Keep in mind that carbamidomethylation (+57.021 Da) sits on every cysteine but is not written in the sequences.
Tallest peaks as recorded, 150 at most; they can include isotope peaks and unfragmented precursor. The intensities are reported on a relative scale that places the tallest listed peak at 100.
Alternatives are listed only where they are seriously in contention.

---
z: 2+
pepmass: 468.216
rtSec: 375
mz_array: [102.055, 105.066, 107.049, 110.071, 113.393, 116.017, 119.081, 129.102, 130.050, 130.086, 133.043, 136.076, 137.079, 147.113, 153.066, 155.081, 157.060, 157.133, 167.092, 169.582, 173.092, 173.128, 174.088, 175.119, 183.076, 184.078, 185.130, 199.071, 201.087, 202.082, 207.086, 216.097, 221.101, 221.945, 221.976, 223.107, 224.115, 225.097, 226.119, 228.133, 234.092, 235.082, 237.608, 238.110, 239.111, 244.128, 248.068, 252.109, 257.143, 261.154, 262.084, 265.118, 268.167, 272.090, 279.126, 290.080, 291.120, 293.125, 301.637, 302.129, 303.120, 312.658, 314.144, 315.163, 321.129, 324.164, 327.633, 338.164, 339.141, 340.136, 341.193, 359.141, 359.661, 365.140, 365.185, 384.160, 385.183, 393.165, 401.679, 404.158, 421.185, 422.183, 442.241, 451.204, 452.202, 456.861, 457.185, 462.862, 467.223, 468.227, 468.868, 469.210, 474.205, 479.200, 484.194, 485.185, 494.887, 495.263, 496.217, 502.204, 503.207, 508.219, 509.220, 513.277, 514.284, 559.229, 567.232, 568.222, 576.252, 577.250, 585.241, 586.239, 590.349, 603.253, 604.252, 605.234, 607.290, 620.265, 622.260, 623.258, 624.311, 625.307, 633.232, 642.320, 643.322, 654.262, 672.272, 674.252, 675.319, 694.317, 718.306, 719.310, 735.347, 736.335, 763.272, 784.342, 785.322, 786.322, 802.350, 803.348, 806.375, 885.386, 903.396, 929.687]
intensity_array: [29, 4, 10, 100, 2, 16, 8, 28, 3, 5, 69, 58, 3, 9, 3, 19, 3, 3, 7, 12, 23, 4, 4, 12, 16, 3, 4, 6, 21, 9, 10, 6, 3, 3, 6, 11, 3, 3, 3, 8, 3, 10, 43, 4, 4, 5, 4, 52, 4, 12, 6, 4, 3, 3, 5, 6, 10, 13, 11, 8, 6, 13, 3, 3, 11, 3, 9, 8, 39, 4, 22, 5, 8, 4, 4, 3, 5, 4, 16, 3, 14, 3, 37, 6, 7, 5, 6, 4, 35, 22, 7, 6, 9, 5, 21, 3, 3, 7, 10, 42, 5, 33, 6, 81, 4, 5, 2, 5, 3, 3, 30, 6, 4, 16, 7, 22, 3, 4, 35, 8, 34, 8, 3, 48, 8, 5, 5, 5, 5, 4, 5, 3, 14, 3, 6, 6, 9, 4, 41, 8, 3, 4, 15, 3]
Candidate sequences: {"EALNSCNK": "99%"}
Modified residues: only the fixed ones
Explained intensity: 22%
Bonds covered: 7 of 7
From protein: Nucleolin (NCL, P19338)
Residues: 538-545
Taxon: Homo sapiens
Neutral mass: 934.417 Da
Order not shown by the fragments: none
Annotated peaks: y1 147.113; y2 261.154; y3 421.185; y4 508.219; y5 622.260; y6 735.347; y7 806.375; b2 201.087; y1-H2O 129.102; y1-NH3 130.086; y2-NH3 244.128; y3-NH3 404.158; y5-NH3 605.234; y5-NH3++ 303.120; y6-NH3++ 359.661; b2-H2O 183.076; a1 102.055; a2 173.092; imm. C(cam) 133.043; b2-H2O 13C 184.078; y4 13C 509.220; y5 13C 623.258

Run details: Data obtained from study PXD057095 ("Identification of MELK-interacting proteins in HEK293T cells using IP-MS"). Species: Homo sapiens. Recorded for this sample: strain: HEK293T; material: cell lysate; extract: anti-FLAG immunoprecipitate, 3×FLAG peptide eluate; time: 48 h after transfection. The enzyme used for digestion was trypsin. The peptide ions were fragmented by HCD; the mass spectrometer was Q Exactive HF.